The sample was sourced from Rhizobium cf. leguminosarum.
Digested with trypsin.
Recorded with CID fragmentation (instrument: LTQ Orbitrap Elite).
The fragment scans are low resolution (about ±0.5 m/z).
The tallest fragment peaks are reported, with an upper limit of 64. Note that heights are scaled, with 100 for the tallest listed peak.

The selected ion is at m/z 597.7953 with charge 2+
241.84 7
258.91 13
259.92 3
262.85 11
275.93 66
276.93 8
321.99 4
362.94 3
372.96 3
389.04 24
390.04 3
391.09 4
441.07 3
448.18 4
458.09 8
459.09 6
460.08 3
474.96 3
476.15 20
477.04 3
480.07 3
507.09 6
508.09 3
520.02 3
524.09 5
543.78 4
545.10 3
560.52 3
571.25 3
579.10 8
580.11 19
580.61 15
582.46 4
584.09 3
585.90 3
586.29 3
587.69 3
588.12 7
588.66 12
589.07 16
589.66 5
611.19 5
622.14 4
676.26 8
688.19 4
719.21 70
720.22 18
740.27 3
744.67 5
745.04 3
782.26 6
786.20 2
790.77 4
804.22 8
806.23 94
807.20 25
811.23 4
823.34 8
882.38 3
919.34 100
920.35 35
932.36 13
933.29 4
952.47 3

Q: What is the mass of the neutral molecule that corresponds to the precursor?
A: Neutral mass: 1193.576 Da; formula: (m/z − 1.00728) × 2.

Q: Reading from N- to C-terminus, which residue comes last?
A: Arginine, symbol R.

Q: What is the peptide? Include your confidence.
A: FQISPDGQFR
Chance of being right: 99%
Close rivals: none

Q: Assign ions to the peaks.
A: 919.34 is y8, 806.23 is y7, 719.21 is y6, 275.93 is b2, 920.35 is y8 isotope, 807.20 is y7 isotope, 389.04 is b3, 476.15 is b4, 720.22 is y6 isotope, 258.91 is b2-NH3, 588.66 is precursor-H2O++, 458.09 is b4-H2O, 507.09 is y4, 688.19 is b6, 622.14 is y5, 448.18 is a4, 321.99 is y2, 390.04 is b3 isotope, 477.04 is b4 isotope, 508.09 is y4 isotope

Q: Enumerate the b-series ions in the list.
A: b2, b3, b4 and b6.

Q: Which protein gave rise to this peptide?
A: Rieske (2Fe-2S) protein (A4A59_17340, A0A154IJ46, Rhizobium leguminosarum), residues 249 to 258 (not unique: other genes encoding it, 19).

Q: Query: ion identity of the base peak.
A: That peak, m/z 919.34, is y8: the last 8 residues (ISPDGQFR), charge 1+.